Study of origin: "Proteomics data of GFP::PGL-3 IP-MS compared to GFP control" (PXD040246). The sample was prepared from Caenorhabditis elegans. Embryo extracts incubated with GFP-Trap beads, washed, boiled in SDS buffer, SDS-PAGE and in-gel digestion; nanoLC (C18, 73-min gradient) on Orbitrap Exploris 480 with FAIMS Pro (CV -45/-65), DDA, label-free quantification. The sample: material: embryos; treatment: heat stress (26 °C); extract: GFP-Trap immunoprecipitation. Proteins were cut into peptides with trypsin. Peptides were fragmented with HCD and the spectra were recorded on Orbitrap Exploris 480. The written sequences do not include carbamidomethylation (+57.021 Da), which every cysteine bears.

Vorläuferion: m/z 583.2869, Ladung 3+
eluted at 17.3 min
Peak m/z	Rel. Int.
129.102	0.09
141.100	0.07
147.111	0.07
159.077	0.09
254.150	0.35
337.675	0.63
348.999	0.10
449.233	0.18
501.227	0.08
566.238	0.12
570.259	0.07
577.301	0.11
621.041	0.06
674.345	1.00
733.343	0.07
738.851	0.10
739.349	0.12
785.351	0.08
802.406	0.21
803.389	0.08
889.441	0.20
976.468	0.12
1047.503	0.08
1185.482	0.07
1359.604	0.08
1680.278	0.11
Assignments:
- y_1 +K, 147.111
- y_5, 449.233
- y_6 +Q, 577.301
- y_7 +P, 674.345
- y_7²⁺, 337.675
- y_9 +GA, 802.406
- y_10 +S, 889.441
- y_11 +S, 976.468
- y_12 +A, 1047.503
- y_17²⁺, 738.851
- b_2 +GT, 159.077
- y_1-H2O, 129.102
- b_3-H2O, 254.150
- int(PSSSAA), 501.227
- y_17²⁺+i, 739.349
Candidate sequences:
1) GTLPSSSAASSGAPQGASSK	confident, 99%
Modifications: none
Formula: C70H118N22O30
Calculated monoisotopic mass: 1746.8384 Da
Matched intensity: 79%
Backbone bonds with an ion: 10 of 19
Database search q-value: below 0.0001
Taxon: Caenorhabditis elegans
Measured neutral mass: 1746.839 Da
Order taken from the database: G1-T2, P4-A8, G12-A13, G16-S19